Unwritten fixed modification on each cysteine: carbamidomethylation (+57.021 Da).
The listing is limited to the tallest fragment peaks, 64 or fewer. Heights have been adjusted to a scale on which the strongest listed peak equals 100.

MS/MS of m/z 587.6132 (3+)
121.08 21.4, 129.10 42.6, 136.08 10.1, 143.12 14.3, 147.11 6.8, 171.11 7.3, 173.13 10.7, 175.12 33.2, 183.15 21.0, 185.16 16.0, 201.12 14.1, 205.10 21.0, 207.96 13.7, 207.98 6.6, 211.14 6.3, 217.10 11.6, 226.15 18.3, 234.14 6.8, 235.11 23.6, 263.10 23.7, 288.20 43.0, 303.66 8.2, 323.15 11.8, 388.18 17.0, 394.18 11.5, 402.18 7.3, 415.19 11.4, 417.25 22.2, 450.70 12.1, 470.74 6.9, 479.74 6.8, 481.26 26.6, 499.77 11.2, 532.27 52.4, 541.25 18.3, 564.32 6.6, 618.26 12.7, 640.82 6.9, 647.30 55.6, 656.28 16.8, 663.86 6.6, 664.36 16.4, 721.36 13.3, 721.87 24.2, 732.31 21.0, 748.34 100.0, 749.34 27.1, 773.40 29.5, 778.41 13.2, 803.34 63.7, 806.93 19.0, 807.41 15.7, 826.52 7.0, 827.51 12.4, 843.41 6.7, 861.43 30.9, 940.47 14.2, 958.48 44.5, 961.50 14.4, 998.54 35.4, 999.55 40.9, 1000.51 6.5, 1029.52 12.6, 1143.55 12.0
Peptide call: FDFAHNAPLTDDEIR, 99%
Theoretical neutral mass: 1759.8166 Da
Error: +0.7 ppm
Intensity explained: 52%
Bond coverage: 12 of 14
Interpreted peaks: 175.12 -> y_1; 183.15 -> PL-CO internal; 211.14 -> PL internal; 235.11 -> a_2; 263.10 -> b_2; 288.20 -> y_2; 323.15 -> AHN internal; 394.18 -> AHNA internal; 402.18 -> b_7^2+; 417.25 -> y_3; 450.70 -> b_8^2+; 470.74 -> y_8-H2O^2+; 479.74 -> y_8^2+; 532.27 -> y_4; 618.26 -> b_5; 640.82 -> y_11^2+; 647.30 -> y_5; 732.31 -> b_6; 748.34 -> y_6; 803.34 -> b_7; 843.41 -> y_7-H2O; 861.43 -> y_7; 940.47 -> y_8-H2O; 958.48 -> y_8; 1029.52 -> y_9; 1143.55 -> y_10

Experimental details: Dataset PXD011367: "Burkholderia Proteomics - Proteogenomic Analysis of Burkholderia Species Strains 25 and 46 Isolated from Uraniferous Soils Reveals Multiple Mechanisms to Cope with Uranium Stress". This sample is of Burkholderia sp. H5.7(2011) origin. Sample conditions: strain: SRS-46; genome: SAMN08567954; material: cells; treatment: uranyl nitrate; dose: 1000 µM uranium; time: 1 day; medium: 4 M medium with 0.04% yeast extract. Digestion: trypsin. MS/MS acquired on Q Exactive.